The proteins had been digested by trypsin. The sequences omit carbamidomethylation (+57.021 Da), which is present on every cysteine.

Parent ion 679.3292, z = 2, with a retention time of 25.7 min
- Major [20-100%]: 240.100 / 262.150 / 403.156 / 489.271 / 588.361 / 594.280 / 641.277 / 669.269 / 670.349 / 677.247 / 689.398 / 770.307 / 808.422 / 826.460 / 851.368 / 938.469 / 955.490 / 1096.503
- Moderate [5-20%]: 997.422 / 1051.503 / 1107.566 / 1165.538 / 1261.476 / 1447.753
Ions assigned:
262.150  y_2+ +SR
489.271  y_4+ +QV
588.361  y_5+ +V
689.398  y_6+ +T
826.460  y_7+ +H
955.490  y_8+ +E
240.100  b_2+ +(pyro)-QQ
403.156  b_3+ +Y
669.269  b_5+ +EH
770.307  b_6+ +T
997.422  b_8+ +VQ
1096.503  b_9+ +V
808.422  y_7-H2O+
938.469  y_8-NH3+
851.368  b_7-H2O+
1165.538  b_10-H2O+
670.349  p-H2O++
ID: (pyro)-QQYEHTVQVSR, high, 99%
Modifications: cyclisation to pyroglutamate on the N-terminus | Calculated mass: 1356.6422 Da | Order not fixed by the main ion series: Q1-Q2, S10-R11